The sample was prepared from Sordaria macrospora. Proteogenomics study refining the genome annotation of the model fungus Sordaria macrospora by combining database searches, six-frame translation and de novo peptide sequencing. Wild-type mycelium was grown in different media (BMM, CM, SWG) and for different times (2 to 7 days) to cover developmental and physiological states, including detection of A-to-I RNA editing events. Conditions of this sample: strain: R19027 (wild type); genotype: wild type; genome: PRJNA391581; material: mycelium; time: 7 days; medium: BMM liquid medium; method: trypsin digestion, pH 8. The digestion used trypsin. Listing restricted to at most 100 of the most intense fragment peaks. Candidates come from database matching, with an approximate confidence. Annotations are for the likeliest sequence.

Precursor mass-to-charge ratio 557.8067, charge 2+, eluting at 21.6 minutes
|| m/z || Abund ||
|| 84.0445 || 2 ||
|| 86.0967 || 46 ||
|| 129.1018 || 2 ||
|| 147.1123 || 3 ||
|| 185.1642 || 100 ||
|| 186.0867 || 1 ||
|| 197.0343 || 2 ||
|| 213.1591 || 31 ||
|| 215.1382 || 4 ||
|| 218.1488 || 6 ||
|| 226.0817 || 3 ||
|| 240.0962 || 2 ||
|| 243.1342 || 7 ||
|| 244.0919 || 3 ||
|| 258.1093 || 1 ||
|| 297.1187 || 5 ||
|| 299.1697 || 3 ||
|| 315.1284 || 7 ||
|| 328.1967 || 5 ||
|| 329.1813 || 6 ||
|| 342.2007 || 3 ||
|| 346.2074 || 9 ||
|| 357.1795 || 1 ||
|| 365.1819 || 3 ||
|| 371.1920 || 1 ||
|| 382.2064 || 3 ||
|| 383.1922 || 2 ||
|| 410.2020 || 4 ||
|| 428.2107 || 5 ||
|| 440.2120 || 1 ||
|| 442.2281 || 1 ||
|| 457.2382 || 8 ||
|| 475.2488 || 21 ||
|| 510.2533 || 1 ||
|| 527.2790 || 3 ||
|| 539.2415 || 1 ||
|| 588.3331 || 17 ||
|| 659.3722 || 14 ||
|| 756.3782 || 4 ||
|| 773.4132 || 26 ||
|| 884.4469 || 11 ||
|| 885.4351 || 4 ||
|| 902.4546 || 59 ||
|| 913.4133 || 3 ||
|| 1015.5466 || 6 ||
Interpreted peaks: y1 = 147.1123 | y2 = 218.1488 | y3 = 346.2074 | y4 = 475.2488 | y5 = 588.3331 | y6 = 659.3722 | y7 = 773.4132 | y8 = 902.4546 | y9 = 1015.5466 | b2 = 213.1591 | b3 = 342.2007 | b5 = 527.2790 | y1-H2O = 129.1018 | y3-H2O = 328.1967 | y3-NH3 = 329.1813 | y4-H2O = 457.2382 | y8-H2O = 884.4469 | y8-NH3 = 885.4351 | b5-NH3 = 510.2533 | a2 = 185.1642 | int NA = 186.0867 | int IE-CO = 215.1382 | int EN-H2O = 226.0817 | int EQ-H2O = 240.0962 | int IE = 243.1342 | int EN = 244.0919 | int EQ = 258.1093 | int ENA-H2O = 297.1187 | int NAI = 299.1697 | int ENA = 315.1284 | int IEQ = 371.1920 | int IENA = 428.2107 | int AIEQ = 442.2281 | E-H2O immonium = 84.0445 | L/I immonium = 86.0967
Possible identities:
- VIENAIEQAK: almost certain, 99%
Monoisotopic mass: 1113.6030 Da
Precursor mass error: -3.7 ppm
Explained intensity: 95%
Protein match: K Homology domain-containing protein (SMACR_06322, A0A8S9A2Y0)
Organism: Sordaria macrospora
Observed mass: 1113.599 Da
Stretches of unproven order: none